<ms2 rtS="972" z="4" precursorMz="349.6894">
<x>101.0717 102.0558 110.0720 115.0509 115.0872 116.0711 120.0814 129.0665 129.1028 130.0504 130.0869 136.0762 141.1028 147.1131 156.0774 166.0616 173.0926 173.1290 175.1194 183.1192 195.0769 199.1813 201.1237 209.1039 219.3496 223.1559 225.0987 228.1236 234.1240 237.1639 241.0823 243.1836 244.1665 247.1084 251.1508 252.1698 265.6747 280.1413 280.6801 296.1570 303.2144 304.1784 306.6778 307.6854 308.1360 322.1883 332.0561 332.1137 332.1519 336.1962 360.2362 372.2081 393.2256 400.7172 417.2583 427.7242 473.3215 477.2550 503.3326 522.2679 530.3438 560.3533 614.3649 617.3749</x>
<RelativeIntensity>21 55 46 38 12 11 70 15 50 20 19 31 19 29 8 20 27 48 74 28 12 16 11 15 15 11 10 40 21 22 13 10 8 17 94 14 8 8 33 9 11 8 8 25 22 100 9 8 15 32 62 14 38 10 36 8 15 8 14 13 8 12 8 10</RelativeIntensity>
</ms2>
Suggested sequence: LHAAEQESLK[+114.0429]R - confident, 99%
Chemical formula: C58H98N20O20 | Mass error: +1.3 ppm | Share of listed intensity explained: 35% | Backbone bonds with an ion: 8 of 10 | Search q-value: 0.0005 | Protein: Alpha-1,3-mannosyl-glycoprotein 4-beta-N-acetylglucosaminyltransferase B (MGAT4B, Q9UQ53) | Protein positions: 50-60 | Species: Homo sapiens | Order not fixed by the main ion series: L1-H2, Q6-E7
Fragment assignments: imm. Q = 101.0717; imm. E = 102.0558; imm. H = 110.0720; y1+ = 175.1194; a2+ = 223.1559; b2+ = 251.1508; y3++ = 265.6747; HAA internal = 280.1413; b3-H2O+ = 304.1784; b3+ = 322.1883; b4+ = 393.2256; y2+ = 417.2583; b5+ = 522.2679; y3+ = 530.3438; y4+ = 617.3749

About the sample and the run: The material is from Homo sapiens. Recorded for this sample: strain: U2OS; material: cells; treatment: MG132 (proteasome inhibitor); dose: 10 µM; time: 4 h; medium: DMEM with 10% fetal bovine serum; extract: diGly (K-ε-GG) antibody enrichment; fraction: pool P2. The sample was digested using trypsin. The spectra come from Q Exactive, and fragmentation was by HCD.